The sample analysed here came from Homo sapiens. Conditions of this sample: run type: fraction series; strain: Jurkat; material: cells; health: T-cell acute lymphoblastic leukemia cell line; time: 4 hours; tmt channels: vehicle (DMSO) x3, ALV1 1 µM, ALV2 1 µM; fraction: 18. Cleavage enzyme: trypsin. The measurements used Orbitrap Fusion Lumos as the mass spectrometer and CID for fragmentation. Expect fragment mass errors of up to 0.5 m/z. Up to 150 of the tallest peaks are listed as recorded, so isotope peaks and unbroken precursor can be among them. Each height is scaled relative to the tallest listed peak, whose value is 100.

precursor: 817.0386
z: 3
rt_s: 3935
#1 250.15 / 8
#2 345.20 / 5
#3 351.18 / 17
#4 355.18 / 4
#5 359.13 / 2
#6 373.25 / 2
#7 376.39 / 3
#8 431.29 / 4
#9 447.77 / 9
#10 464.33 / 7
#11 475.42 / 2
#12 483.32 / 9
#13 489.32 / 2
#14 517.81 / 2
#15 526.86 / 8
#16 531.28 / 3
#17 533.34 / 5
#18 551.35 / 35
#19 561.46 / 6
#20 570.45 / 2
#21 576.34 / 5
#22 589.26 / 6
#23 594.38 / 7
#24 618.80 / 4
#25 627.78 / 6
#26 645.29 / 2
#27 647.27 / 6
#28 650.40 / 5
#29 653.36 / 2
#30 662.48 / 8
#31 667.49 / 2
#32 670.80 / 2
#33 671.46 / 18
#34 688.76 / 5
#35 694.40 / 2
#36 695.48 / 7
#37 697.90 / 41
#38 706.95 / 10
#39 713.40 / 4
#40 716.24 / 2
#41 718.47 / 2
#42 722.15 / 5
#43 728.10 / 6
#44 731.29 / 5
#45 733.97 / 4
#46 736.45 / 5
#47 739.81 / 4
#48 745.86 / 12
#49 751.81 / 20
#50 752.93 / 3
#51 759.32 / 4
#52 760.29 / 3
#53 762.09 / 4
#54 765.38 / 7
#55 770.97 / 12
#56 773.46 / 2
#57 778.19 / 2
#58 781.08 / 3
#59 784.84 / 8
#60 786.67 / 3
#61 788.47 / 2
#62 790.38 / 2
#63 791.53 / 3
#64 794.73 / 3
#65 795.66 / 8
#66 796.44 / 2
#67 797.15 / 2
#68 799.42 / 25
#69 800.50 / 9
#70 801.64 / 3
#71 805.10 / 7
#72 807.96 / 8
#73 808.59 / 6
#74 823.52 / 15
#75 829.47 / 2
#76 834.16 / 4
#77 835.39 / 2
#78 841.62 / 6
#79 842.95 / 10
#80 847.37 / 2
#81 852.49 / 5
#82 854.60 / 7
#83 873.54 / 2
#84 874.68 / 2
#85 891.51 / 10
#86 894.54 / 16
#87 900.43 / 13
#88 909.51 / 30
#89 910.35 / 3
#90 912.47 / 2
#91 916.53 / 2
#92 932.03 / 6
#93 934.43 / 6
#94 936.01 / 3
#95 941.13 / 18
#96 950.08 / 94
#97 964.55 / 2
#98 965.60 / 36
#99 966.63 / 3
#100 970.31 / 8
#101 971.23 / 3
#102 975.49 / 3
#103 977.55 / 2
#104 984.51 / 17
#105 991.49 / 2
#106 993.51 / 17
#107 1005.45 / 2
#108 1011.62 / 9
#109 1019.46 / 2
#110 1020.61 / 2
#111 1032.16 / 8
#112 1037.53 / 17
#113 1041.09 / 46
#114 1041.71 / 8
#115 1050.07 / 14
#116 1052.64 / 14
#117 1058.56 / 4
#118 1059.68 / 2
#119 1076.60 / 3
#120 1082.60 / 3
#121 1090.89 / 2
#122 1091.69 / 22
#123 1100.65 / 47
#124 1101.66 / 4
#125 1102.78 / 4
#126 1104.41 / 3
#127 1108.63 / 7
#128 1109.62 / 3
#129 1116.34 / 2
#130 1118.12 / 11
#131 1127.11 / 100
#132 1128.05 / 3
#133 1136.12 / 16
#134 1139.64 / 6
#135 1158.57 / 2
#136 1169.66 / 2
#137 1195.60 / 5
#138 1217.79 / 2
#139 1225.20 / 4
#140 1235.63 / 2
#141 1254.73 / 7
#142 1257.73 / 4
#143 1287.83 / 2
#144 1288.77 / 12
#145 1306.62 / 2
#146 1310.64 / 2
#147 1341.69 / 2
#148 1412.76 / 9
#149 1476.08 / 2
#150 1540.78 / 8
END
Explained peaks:
250.15: y(2) +AC[+57.0215]
351.18: y(3) +T
464.33: y(4) +L
551.35: y(5) +S
650.40: y(6) +V
765.38: y(7) +D
852.49: y(8) +S
909.51: y(9) +G
1037.53: y(10) +Q
1108.63: y(11) +A
1195.60: y(12) +S
1310.64: y(13) +D
431.29: b(3) +[+229.1629]-GGS
594.38: b(4) +Y
695.48: b(5) +T
823.52: b(6) +Q
894.54: b(7) +A
447.77: b(7)^2
965.60: b(8) +A
483.32: b(8)^2
1052.64: b(9) +S
526.86: b(9)^2
1139.64: b(10) +S
1254.73: b(11) +D
1341.69: b(12) +S
671.46: b(12)^2
1412.76: b(13) +A
706.95: b(13)^2
1540.78: b(14) +Q
770.97: b(14)^2
799.42: b(15)^2 +G
842.95: b(16)^2 +S
900.43: b(17)^2 +D
950.08: b(18)^2 +V
993.51: b(19)^2 +S
1050.07: b(20)^2 +L
1100.65: b(21)^2 +T
1136.12: b(22)^2 +A
533.34: y(5)-H2O
697.90: b(13)-H2O^2
941.13: b(18)-H2O^2
984.51: b(19)-H2O^2
1041.09: b(20)-H2O^2
1091.69: b(21)-H2O^2
1127.11: b(22)-H2O^2
891.51: y(9)-H2O or b(17)-H2O^2
910.35: y(9) M+1
966.63: b(8) M+1
1109.62: y(11) M+1
Putative peptide: [+229.1629]-GGSYTQAASSDSAQGSDVSLTAC[+57.0215] - confident
Mods: a TMT 6/10/11-plex tag on the N-terminus and carbamidomethylation on C23
Explained intensity: 67%
Species: Homo sapiens
Cleavage: one end was not made by the enzyme
Order taken from the database: G1-S3